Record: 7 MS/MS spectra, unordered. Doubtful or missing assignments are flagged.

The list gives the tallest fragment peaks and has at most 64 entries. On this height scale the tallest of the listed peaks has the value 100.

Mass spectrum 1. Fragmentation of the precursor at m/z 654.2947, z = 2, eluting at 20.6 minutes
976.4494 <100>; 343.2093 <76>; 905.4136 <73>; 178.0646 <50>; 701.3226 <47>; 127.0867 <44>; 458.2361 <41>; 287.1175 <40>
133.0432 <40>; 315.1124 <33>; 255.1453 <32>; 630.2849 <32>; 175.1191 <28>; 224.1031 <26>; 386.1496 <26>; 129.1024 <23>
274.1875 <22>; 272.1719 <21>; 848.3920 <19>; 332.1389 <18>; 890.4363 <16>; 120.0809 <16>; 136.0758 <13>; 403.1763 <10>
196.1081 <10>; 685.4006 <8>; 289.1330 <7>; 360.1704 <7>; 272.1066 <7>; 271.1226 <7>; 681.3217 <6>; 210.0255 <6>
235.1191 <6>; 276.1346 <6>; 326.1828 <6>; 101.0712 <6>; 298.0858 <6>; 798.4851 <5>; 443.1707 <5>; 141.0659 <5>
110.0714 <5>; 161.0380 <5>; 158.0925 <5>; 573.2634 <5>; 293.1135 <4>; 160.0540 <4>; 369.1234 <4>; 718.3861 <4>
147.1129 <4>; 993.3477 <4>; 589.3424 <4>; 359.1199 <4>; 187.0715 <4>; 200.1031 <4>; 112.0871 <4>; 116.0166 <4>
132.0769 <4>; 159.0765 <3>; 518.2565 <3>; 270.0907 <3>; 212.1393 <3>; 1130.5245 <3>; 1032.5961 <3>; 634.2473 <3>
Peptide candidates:
#1 [Carbamyl]-C[Carbamidomethyl]KAGFAGDDAPR - confident
Ions assigned: y1 (175.1191), y2 (272.1719), y3 (343.2093), y4 (458.2361), y5 (573.2634), y6 (630.2849), y7 (701.3226), y8 (848.3920), y9 (905.4136), y10 (976.4494), b2 (332.1389), b3 (403.1763), y1-17 (158.0925), y2-17 (255.1453), y3-17 (326.1828), b2-17 (315.1124), b3-17 (386.1496), b4-17 (443.1707), int(DA-28) (159.0765), int(DA) (187.0715), int(AGF) (276.1346), int(AGDD) (359.1199), immonium R-17 (112.0871), immonium F (120.0809), immonium C(cam) (133.0432)

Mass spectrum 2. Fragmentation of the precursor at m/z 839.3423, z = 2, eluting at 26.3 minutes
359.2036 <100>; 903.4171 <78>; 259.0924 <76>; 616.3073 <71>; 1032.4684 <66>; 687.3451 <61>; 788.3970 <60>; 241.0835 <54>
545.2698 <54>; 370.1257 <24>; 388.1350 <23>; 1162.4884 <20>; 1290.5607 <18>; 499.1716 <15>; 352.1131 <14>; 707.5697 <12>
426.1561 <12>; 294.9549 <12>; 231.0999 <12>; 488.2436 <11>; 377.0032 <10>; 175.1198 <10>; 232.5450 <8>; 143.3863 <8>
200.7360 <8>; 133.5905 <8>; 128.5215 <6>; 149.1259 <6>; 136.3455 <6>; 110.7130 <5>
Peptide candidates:
#1 EEEEEEDTAAGEPSR - confident
Ions assigned: y1 (175.1198), y3 (359.2036), y4 (488.2436), y5 (545.2698), y6 (616.3073), y7 (687.3451), y8 (788.3970), y9 (903.4171), y10 (1032.4684), y12 (1290.5607), b2 (259.0924), b3 (388.1350), b2-18 (241.0835), b3-18 (370.1257), b4-18 (499.1716), a2 (231.0999)

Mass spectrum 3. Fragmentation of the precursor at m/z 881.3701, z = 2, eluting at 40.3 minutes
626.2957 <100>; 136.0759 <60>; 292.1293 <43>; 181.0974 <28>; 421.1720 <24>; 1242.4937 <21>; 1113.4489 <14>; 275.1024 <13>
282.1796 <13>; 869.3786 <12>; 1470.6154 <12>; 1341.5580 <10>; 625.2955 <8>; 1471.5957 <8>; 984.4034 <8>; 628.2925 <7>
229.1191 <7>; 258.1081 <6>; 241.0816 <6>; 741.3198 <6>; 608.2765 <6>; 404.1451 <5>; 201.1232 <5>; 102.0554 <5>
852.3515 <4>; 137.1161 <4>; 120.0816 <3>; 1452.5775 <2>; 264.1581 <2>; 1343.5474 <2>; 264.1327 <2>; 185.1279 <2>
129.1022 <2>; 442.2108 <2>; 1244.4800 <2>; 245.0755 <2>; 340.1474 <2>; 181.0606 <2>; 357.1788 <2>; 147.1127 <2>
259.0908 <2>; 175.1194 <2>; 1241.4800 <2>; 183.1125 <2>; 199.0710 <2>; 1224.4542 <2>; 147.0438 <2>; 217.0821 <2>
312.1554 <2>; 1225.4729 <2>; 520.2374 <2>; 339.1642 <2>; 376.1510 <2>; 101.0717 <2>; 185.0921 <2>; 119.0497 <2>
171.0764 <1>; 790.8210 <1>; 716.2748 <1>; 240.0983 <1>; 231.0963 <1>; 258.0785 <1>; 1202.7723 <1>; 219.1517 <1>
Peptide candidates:
#1 YQEVEEDQN[Deamidated]PPC[Carbamidomethyl]PR - fairly confident
Ions assigned: y1 (175.1194), y5 (626.2957), y6 (741.3198), y7 (869.3786), y8 (984.4034), y9 (1113.4489), y10 (1242.4937), y11 (1341.5580), y12 (1470.6154), b2 (292.1293), b3 (421.1720), b4 (520.2374), y7-17 (852.3515), y10-17 (1225.4729), y12-18 (1452.5775), y13-18(2+) (790.8210), b2-17 (275.1024), b3-17 (404.1451), a2 (264.1327), int(ED-28) (217.0821), int(EE-28) (231.0963), int(EE-18) (241.0816), int(ED) (245.0755), int(QE) (258.1081), int(EE) (259.0908), immonium E (102.0554), immonium Y (136.0759)

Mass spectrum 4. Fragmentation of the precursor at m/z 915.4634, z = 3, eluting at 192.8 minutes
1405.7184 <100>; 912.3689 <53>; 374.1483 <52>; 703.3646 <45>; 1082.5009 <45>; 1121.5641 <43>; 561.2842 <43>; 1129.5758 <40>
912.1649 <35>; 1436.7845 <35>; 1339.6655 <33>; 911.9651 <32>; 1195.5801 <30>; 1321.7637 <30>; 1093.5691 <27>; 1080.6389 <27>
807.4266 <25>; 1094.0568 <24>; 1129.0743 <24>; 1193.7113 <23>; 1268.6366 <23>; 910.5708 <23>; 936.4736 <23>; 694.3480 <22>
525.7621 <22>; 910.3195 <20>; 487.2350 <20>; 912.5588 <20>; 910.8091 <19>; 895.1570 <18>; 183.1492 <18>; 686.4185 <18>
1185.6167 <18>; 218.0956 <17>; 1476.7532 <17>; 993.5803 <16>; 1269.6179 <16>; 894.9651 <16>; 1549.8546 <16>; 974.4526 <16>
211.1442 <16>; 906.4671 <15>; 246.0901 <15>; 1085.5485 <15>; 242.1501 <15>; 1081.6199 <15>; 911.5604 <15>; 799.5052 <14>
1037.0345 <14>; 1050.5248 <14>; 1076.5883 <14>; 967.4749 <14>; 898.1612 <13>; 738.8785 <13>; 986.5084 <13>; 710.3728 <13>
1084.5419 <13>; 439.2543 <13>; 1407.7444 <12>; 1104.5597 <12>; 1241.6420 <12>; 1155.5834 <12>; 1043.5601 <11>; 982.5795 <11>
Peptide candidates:
#1 NMQLANTEEYIDGALSGHLGEVLIR isolated at M+1 - leaning
#2 NMQLAN[Deamidated]TEEYIDGALSGHLGEVLIR - doubtful
A deamidated peptide is hard to tell from a heavier isotope of the unmodified one.
Ions assigned for the first candidate: y6 (686.4185), y7 (799.5052), y9 (993.5803), y11 (1193.7113), y13 (1321.7637), y14 (1436.7845), y15 (1549.8546), y20(2+) (1093.5691), y21(2+) (1129.0743), y22(2+) (1185.6167), b2 (246.0901), b3 (374.1483), b4 (487.2350), y14-17(2+) (710.3728), y20-18(2+) (1084.5419), a2 (218.0956), int(GAL) (242.1501), y21(2+)+i (1129.5758)

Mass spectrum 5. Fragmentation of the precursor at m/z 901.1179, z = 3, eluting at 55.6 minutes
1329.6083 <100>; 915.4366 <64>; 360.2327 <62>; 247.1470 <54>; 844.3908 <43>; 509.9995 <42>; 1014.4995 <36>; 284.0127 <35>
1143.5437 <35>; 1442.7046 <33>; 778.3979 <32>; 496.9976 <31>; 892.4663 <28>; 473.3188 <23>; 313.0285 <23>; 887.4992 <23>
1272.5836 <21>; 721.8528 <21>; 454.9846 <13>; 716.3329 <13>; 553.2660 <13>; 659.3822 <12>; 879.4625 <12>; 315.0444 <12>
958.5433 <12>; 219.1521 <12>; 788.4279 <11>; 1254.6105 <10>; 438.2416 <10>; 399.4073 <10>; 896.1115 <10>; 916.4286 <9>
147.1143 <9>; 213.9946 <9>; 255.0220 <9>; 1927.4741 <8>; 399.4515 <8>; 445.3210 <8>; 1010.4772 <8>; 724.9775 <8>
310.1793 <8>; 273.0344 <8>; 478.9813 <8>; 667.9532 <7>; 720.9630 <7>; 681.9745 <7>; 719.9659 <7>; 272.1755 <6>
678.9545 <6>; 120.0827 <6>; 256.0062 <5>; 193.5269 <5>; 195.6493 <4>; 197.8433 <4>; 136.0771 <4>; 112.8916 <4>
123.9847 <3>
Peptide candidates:
#1 ELERDEKVFLLGEEVAQYDGAYK - confident
Ions assigned: y1 (147.1143), y2 (310.1793), y4 (438.2416), y5 (553.2660), y6 (716.3329), y7 (844.3908), y8 (915.4366), y9 (1014.4995), y10 (1143.5437), y11 (1272.5836), y12 (1329.6083), y13 (1442.7046), y13(2+) (721.8528), y14(2+) (778.3979), y16-18(2+) (892.4663), int(VF-28) (219.1521), int(VF) (247.1470), int(VFL) (360.2327), int(VFLL) (473.3188), immonium F (120.0827), immonium Y (136.0771)

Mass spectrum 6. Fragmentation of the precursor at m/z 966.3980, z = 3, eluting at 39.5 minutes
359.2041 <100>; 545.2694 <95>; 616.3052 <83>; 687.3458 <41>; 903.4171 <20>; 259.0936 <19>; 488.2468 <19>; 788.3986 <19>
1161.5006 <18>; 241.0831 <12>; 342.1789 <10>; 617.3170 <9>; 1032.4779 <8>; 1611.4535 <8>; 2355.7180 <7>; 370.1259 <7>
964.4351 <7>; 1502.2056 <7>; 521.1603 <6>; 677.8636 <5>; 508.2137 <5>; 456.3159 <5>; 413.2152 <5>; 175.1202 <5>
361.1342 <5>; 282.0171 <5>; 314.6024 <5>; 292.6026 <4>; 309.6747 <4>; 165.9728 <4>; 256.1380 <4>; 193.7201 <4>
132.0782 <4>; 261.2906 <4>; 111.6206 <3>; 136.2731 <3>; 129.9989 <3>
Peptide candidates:
#1 GLNQEEFTDGEEEEEEEDTAAGEPSR - fairly confident
Ions assigned: y1 (175.1202), y3 (359.2041), y4 (488.2468), y5 (545.2694), y6 (616.3052), y7 (687.3458), y8 (788.3986), y9 (903.4171), y11 (1161.5006), b4 (413.2152), y3-17 (342.1789), int(EE-18) (241.0831), int(EE) (259.0936)

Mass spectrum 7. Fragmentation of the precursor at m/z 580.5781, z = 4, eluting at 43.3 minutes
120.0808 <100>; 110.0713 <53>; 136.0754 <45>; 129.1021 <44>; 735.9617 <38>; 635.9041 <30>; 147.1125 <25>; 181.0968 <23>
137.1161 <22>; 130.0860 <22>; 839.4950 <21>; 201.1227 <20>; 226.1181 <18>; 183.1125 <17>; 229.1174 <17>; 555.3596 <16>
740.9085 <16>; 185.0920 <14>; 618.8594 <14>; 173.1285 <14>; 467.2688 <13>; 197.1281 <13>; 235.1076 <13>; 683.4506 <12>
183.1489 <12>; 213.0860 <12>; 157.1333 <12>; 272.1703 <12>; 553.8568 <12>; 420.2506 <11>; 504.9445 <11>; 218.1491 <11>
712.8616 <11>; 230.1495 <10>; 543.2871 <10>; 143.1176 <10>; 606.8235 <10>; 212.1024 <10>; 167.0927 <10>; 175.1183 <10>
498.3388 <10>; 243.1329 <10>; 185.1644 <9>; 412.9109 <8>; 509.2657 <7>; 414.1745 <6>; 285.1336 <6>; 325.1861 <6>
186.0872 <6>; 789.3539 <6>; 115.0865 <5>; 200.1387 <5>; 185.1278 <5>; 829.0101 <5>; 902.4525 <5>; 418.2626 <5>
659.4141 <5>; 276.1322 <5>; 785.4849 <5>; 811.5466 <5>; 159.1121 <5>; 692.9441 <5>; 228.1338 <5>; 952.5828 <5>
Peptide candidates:
#1 DPYTGQSVSLFQALKKGLIPR isolated at M+1 - fairly confident
Ions assigned: y1 (175.1183), y2 (272.1703), y4 (498.3388), y5 (555.3596), y6 (683.4506), y7 (811.5466), y11(2+) (635.9041), y13(2+) (735.9617), y14(2+) (785.4849), y15(2+) (829.0101), b2 (213.0860), y10-17(2+) (553.8568), b17-17(2+) (902.4525), a2 (185.0920), immonium F (120.0808), immonium Y (136.0754)

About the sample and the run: The sample material stems from Homo sapiens. The spectra were recorded with HCD fragmentation.